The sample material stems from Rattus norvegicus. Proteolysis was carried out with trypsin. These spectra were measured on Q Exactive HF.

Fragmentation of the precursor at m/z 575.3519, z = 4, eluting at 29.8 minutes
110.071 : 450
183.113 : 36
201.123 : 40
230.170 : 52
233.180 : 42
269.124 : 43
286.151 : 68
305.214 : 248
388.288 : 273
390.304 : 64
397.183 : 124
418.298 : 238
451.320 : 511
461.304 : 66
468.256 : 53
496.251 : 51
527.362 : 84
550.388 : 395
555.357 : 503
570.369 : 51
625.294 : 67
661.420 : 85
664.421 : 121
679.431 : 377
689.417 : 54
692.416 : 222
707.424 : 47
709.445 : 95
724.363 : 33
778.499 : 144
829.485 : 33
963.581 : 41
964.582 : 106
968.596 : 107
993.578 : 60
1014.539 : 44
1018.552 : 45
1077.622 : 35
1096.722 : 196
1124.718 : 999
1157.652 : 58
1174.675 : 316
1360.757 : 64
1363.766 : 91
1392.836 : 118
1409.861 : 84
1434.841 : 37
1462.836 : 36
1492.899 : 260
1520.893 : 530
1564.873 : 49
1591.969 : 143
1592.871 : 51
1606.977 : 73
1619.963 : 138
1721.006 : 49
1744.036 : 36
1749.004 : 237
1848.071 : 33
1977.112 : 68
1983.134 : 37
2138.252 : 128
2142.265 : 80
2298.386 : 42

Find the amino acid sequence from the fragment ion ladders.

The precursor m/z of 575.3519 at charge 4+ translates to a neutral mass of 2297.378 Da.

The y ions, taken from the C-terminus, build up from water plus a proton (19.018):
y1 451.320: +432.302 = K(+304.21)
y2 550.388: +99.068 = V
y3 679.431: +129.043 = E
y4 778.499: +99.068 = V
y6 963.581: +185.082 = a gap (could be A + N, or G + Q, in either order)
y(n) 1077.622: +114.041 = perhaps N, or G + G
y(n) 1174.675: +97.053 = P
y(n) 1606.977: +432.302 = K(+304.21)
y(n) 1744.036: +137.059 = H
What remains between the final y ion and the whole peptide (MH+)? 554.35 = a gap (could be H + L/I, after taking off the terminal +304.21, in either order)

b ions read from the N-terminal end; the starting point is a proton (1.007):
b1 418.298: +417.291 = L/I with the terminal +304.21
b2 555.357: +137.059 = H
b3 692.416: +137.059 = H
b4 1124.718: +432.302 = K(+304.21)
b(n) 1392.836: +268.118 = a gap (could be H + M, in either order)
b(n) 1520.893: +128.057 = Q
b(n) 1619.963: +99.070 = V
b(n) 1749.004: +129.041 = E
b(n) 1848.071: +99.067 = V
Remainder from the last b ion to MH+ minus water: 432.30 = K(+304.21)

The complement of y 963.581 lies 57.02 from b 1392.836: G

Reading, N- to C-terminus: (+304.21)-LHHK(+304.21)P<114.041>GQVEVK(+304.21) (unresolved stretches are given as masses). Mass does not tell L from I, so L stands for either.

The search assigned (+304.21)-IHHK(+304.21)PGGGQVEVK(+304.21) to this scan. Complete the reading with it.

114.041 Da is GG, whose residues add up to 114.043.
Total: 2297.379 Da calculated, 2297.378 Da from the precursor.

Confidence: near certain, 99%
Matched peaks:
* 1124.718 = b4
* 1520.893 = b9
* 451.320 = y1
* 555.357 = b2
* 110.071 = imm. H
* 550.388 = y2
* 679.431 = y3
* 1174.675 = y9
* 1492.899 = a9
* 305.214 = tag ion
* 418.298 = b1
* 1749.004 = b11
* 692.416 = b3
* 1096.722 = a4
* 778.499 = y4
* 1591.969 = a10
* 1619.963 = b10
* 397.183 = int PGGGQ
* 664.421 = a3
* 1392.836 = b8
* 661.420 = y3-H2O
* 527.362 = a2
* 1606.977 = y10
* 390.304 = a1
* 1157.652 = y9-NH3
* 570.369 = int HK(+304.21)
* 496.251 = int PGGGQV
* 1721.006 = a11
* 707.424 = int HHK(+304.21)
* 269.124 = int PGGG
* 2298.386 = prec
* 963.581 = y6
* 1744.036 = y11
* 1077.622 = y8
* 1848.071 = b12